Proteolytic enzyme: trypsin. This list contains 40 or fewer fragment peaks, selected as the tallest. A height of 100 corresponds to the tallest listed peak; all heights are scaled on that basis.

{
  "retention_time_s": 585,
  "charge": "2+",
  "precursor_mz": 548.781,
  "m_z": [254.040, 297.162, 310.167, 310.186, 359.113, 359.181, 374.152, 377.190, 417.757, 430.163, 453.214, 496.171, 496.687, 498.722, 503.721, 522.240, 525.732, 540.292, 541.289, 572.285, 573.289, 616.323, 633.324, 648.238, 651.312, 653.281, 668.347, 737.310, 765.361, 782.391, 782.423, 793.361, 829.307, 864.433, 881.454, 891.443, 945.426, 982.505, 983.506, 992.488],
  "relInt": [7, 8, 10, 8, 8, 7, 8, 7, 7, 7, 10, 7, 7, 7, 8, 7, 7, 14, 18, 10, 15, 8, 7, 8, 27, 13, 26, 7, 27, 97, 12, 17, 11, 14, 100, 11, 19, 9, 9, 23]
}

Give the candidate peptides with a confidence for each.
NTVNQMVYK (confident)

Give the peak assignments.
- 881.454: y7
- 782.391: y6
- 651.312: y5-NH3
- 765.361: y6-NH3
- 668.347: y5
- 540.292: y4
- 864.433: y7-NH3
- 983.506: y8 isotope
- 982.505: y8
- 374.152: int. NQM
- 522.240: int. QMVY

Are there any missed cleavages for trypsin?
Zero missed sites.

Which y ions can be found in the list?
y4, y5, y6, y7 and y8.

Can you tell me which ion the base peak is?
m/z 881.454 = y7; the last 7 residues (VNQMVYK), charge 1+.

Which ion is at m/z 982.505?
The ion observed at m/z 982.505 is y8. It represents the last 8 residues (TVNQMVYK), charge 1+.